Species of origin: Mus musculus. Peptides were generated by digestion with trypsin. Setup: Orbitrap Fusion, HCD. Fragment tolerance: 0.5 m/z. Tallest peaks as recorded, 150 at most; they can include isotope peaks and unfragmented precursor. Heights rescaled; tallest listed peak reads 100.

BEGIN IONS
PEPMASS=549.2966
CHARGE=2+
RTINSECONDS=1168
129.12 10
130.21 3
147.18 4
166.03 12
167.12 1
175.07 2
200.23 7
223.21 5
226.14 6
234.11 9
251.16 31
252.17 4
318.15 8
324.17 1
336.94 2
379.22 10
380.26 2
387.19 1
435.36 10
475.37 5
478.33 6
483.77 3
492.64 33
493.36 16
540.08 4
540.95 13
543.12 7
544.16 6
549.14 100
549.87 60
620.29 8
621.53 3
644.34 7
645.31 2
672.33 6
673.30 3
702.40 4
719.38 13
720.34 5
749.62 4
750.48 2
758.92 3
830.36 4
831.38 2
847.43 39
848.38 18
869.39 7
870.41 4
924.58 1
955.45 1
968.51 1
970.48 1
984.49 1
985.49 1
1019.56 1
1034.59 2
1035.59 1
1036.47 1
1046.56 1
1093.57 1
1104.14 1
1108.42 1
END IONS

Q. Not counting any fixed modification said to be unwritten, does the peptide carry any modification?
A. No modifications to list.

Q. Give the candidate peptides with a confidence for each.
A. {"IHQVQGYPR": "99%"}

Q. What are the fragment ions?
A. 175.07 y1, 223.21 a2, 234.11 b2-NH3, 251.16 b2, 379.22 b3, 380.26 b3 M+1, 435.36 y3, 478.33 b4, 492.64 y8^2+, 620.29 y5, 702.40 y6-NH3, 719.38 y6, 720.34 y6 M+1, 830.36 y7-NH3, 831.38 y7-NH3 M+1, 847.43 y7, 848.38 y7 M+1, 984.49 y8

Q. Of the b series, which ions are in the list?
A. b2, b3 and b4.

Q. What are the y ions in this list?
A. y1, y3, y5, y6, y7 and y8.

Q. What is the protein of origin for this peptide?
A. Pleckstrin homology domain containing, family A member 5 (Plekha5, E9Q6H8), residues 953 to 961.